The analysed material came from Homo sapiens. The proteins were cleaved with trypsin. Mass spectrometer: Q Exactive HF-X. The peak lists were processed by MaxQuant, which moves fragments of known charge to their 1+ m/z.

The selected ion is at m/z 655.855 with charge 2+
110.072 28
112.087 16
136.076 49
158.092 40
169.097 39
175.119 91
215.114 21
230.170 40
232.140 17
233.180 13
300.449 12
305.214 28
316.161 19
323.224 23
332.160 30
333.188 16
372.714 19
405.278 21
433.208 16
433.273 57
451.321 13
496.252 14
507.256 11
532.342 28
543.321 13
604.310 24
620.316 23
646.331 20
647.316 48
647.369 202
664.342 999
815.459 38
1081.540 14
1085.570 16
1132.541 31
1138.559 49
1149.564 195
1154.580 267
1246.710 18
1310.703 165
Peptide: [+304.2071]-QVDPAYTGR [99%]
Formula: C51[13C]7H92N14[15N]2O18
Calculated mass: 1309.6951 Da
Intensity explained: 71%
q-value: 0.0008
Taxon: Homo sapiens
Observed mass: 1309.695 Da
Residues whose order the peaks leave open: P4-A5
Identified fragments:
- y1+, 175.119
- y2+, 232.140
- y3+, 333.188
- y4+, 496.252
- y6+, 664.342
- b1+, 433.273
- b2+, 532.342
- b3+, 647.369
- b5+, 815.459
- y1-NH3+, 158.092
- y2-NH3+, 215.114
- y3-NH3+, 316.161
- y6-H2O+, 646.331
- y6-NH3+, 647.316
- a1+, 405.278
- prec+, 1310.703
- internal PA, 169.097
- internal PAY, 332.160
- internal PAYT, 433.208
- R-NH3 immonium, 112.087
- Y immonium, 136.076
- intact tag, 305.214